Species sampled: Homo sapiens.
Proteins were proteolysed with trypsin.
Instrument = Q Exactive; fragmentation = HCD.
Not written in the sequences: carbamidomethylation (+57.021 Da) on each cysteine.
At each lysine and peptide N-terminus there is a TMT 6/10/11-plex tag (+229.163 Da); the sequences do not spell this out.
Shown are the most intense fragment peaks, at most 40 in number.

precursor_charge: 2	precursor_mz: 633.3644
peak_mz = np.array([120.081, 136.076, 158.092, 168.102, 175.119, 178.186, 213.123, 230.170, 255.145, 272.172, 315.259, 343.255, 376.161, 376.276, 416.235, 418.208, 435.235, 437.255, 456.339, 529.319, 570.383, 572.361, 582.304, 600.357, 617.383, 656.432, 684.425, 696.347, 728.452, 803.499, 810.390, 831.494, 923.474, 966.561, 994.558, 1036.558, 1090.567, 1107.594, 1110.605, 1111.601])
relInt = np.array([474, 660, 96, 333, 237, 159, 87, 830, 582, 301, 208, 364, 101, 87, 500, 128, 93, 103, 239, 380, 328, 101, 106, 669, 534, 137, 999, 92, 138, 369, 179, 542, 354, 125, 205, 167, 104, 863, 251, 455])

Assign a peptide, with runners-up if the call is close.
1) LLNNFYPR [confident]

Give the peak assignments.
Imm-F = 120.081, Imm-Y = 136.076, y1-NH3 = 158.092, y1 = 175.119, tag ion = 230.170, y2-NH3 = 255.145, y2 = 272.172, a1 = 315.259, b1 = 343.255, NNF internal = 376.161, y3-NH3 = 418.208, y3 = 435.235, b2 = 456.339, b3 = 570.383, y4 = 582.304, a4 = 656.432, b4 = 684.425, y5 = 696.347, a5 = 803.499, y6 = 810.390, b5 = 831.494, y7 = 923.474, a6 = 966.561, b6 = 994.558

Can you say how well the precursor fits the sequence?
The m/z calculates to 633.3638, so the error is +0.9 ppm.

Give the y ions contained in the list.
y1, y2, y3, y4, y5, y6 and y7.